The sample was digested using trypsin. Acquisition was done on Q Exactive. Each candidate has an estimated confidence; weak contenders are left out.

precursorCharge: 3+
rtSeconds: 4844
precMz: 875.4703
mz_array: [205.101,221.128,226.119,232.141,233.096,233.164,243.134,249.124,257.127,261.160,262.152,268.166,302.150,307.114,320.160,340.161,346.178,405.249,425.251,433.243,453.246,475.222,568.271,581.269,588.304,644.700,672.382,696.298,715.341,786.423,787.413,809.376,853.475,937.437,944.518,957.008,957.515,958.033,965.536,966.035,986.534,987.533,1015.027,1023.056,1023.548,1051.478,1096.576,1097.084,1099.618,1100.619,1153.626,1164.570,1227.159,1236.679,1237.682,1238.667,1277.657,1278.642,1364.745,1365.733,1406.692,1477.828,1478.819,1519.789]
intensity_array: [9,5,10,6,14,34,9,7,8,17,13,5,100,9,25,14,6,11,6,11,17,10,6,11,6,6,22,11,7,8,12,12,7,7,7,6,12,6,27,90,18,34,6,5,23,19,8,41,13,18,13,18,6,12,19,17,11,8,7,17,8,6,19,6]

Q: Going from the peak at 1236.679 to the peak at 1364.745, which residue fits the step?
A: The observed gap, 128.066, agrees with the residue mass of glutamine (Q), 128.059.

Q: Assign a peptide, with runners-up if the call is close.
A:
1) ATFIFDPQNIIQHITVNNLNVGR - 99%

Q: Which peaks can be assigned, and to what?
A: 232.141: y_2 +GR; 672.382: y_6; 786.423: y_7 +N; 986.534: y_9 +TV; 1099.618: y_10 +I; 1236.679: y_11 +H; 1364.745: y_12 +Q; 1477.828: y_13 +I; 965.536: y_17++; 1023.056: y_18++ +D; 1096.576: y_19++ +F; 320.160: b_3 +ATF; 433.243: b_4 +I; 957.008: y_17-NH3++; 302.150: b_3-H2O; 405.249: a_4; 340.161: internal PQN; 453.246: internal PQNI; 957.515: y_17-NH3++ M+1

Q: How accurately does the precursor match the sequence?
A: The error is +0.8 ppm relative to the theoretical m/z of 875.4696.